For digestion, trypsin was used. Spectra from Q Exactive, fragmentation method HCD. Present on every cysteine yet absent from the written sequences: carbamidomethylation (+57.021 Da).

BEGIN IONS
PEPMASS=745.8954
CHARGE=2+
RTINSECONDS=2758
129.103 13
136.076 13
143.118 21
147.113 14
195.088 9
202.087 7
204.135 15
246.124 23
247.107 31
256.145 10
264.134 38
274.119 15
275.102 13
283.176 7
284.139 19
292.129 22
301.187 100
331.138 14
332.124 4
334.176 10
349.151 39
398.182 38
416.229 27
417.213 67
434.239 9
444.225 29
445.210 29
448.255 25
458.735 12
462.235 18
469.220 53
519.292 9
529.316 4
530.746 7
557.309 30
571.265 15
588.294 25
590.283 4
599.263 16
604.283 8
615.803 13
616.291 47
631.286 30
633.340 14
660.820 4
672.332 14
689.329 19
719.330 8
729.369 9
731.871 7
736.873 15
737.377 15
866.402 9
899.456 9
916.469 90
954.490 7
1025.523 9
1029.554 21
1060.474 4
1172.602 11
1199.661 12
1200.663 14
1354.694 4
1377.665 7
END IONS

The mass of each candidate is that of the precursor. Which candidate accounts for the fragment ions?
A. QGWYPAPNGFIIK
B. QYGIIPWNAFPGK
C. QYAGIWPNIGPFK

QYGIIPWNAFPGK, labeled B. Matched b and y ions stand at 1 for A, 13 for B and 4 for C.

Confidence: 99%
Annotated peaks: 147.11 [y1+], 204.14 [y2+], 301.19 [y3+], 448.26 [y4+], 519.29 [y5+], 633.34 [y6+], 916.47 [y8+], 458.74 [y8++], 1029.55 [y9+], 1199.66 [y11+], 292.13 [b2+], 349.15 [b3+], 462.24 [b4+], 129.10 [y1-H2O+], 283.18 [y3-H2O+], 274.12 [b2-H2O+], 275.10 [b2-NH3+], 331.14 [b3-H2O+], 332.12 [b3-NH3+], 444.23 [b4-H2O+], 445.21 [b4-NH3+], 557.31 [b5-H2O+], 954.49 [b8-H2O+], 1025.52 [b9-H2O+], 264.13 [a2+], 434.24 [a4+], 737.38 [parent-NH3++], 256.15 [internal-PW-CO], 284.14 [internal-PW], 334.18 [internal-YGI], 398.18 [internal-PWN], 469.22 [internal-PWNA], 616.29 [internal-PWNAF], 136.08 [imm. Y], 1200.66 [y11+ iso1]